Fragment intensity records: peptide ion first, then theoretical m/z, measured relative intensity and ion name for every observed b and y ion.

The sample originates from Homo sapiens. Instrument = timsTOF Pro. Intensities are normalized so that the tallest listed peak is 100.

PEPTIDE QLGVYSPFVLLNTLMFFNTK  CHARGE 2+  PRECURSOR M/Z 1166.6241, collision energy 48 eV
398.2398 72 b4+
656.3402 86 y5+
900.4648 39 y7+
1001.5125 24 y8+
1104.6088 8 b10+
1115.5554 100 y9+

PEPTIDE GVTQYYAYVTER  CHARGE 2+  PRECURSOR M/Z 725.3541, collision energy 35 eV
258.1448 97 b3+
386.2034 79 b4+
405.2092 63 y3+
504.2776 100 y4+
549.2667 83 b5+
667.3409 74 y5+
712.3301 49 b6+
738.3781 99 y6+
901.4414 23 y7+
1064.5048 58 y8+

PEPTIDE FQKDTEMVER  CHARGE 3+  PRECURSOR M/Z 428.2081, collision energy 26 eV
267.6389 92 y4++
304.1616 75 y2+
403.2299 79 y3+
404.2292 80 b3+
519.2562 9 b4+
534.2704 67 y4+
620.3038 81 b5+
663.3130 56 y5+
749.3464 46 b6+
879.3876 52 y7+
880.3869 100 b7+